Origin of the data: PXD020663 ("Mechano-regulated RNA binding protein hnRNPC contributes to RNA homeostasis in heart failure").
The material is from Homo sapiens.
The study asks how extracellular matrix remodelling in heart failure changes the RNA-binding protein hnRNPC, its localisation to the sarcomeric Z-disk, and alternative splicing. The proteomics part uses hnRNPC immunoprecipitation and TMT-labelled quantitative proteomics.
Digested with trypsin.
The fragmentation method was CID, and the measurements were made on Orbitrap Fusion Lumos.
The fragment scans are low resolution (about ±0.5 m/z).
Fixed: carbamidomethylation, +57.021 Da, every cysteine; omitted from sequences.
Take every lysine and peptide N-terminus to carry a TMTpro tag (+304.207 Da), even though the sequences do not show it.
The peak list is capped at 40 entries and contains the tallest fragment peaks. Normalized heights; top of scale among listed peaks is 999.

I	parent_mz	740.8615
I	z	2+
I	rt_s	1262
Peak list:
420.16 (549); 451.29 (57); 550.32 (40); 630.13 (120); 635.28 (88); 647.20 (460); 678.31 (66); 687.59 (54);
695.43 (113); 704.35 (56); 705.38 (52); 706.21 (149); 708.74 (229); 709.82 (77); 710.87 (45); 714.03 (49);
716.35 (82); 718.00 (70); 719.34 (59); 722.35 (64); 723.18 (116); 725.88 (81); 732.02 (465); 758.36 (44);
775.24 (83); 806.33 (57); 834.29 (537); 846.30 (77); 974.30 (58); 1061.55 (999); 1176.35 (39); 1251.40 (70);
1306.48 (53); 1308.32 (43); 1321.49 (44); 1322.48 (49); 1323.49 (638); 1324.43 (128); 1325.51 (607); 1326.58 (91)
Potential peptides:
- N(deam)SQAQPSQCR (99%)
Molecular formula: C52[13C]7H98N18[15N]2O22S; Precursor mass error: +1.6 ppm; Cleavages seen: 7 of 9; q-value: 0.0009; Observed mass: 1479.708 Da
Explained peaks: 420.16 b1, 550.32 y4, 630.13 y5-17, 635.28 b3, 647.20 y5, 678.31 a4, 706.21 b4, 732.02 prec-18^2+, 758.36 y6-17, 775.24 y6, 806.33 a5, 834.29 b5, 846.30 y7, 974.30 y8, 1061.55 y9, 1306.48 b9